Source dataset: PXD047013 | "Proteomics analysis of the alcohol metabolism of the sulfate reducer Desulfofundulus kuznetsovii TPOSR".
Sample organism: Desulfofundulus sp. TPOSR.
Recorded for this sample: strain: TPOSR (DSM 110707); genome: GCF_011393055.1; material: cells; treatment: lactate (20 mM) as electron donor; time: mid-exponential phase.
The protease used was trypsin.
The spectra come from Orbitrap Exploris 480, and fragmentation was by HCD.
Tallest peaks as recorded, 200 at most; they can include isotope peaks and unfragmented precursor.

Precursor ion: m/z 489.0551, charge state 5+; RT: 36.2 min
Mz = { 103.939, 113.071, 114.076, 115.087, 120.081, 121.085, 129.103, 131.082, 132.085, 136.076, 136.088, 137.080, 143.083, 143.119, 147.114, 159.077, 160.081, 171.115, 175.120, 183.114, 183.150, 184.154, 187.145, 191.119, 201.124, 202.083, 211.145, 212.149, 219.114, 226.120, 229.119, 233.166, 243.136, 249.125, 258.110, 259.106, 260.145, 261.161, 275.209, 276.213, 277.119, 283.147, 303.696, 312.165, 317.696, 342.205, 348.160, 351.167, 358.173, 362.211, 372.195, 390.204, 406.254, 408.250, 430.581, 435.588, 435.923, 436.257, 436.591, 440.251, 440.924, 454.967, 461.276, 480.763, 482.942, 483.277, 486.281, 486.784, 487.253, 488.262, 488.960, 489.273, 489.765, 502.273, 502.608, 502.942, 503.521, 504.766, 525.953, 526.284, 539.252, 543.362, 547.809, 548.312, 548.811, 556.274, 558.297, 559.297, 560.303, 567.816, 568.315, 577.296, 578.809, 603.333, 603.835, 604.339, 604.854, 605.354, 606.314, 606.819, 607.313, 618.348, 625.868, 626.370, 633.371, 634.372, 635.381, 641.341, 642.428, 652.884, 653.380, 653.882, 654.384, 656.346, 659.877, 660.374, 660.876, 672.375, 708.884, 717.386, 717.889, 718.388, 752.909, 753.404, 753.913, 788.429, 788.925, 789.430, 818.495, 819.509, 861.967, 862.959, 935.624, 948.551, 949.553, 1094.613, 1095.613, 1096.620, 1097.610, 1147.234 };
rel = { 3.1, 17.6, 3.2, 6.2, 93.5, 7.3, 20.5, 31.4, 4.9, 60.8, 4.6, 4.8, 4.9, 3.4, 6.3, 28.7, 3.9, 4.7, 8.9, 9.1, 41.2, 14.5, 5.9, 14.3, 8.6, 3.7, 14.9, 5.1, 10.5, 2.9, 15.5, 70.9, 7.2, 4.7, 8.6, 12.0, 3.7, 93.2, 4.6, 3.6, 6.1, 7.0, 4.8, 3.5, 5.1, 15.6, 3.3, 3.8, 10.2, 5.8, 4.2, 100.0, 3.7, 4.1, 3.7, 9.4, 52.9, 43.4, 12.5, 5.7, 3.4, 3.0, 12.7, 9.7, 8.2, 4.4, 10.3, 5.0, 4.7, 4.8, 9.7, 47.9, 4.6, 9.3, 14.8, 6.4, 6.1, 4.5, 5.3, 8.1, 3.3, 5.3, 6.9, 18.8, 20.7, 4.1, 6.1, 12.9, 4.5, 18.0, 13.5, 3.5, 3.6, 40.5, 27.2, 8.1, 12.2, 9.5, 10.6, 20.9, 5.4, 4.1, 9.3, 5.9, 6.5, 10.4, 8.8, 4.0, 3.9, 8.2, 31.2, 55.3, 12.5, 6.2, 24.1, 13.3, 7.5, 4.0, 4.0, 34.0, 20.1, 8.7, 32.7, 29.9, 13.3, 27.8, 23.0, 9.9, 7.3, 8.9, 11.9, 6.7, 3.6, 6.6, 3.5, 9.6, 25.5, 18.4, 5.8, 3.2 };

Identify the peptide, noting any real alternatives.
* SNGVPTYFAADIAYHLDKFRR - 0.99

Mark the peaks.
120.081,immonium F
121.085,immonium F isotope
136.076,immonium Y
137.080,immonium Y isotope
175.120,y1
202.083,b2
258.110,internal-AAD
259.106,b3
303.696,y4^2
358.173,b4
440.251,y10^3
486.281,y7^2
486.784,y7^2 isotope
502.273,y12^3
502.608,y12^3 isotope
502.942,y12^3 2nd isotope
525.953,y13^3
526.284,y13^3 isotope
539.252,b6-NH3
556.274,b6
559.297,y8-NH3^2
567.816,y8^2
568.315,y8^2 isotope
603.333,y9^2
603.835,y9^2 isotope
604.339,y9^2 2nd isotope
659.877,y10^2
660.374,y10^2 isotope
660.876,y10^2 2nd isotope
708.884,y11-NH3^2
717.386,y11^2
717.889,y11^2 isotope
718.388,y11^2 2nd isotope
752.909,y12^2
753.404,y12^2 isotope
753.913,y12^2 2nd isotope
788.429,y13^2
788.925,y13^2 isotope
789.430,y13^2 2nd isotope
861.967,y14^2

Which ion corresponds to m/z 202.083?
m/z 202.083 represents b2, namely the first 2 residues (SN), charge 1+.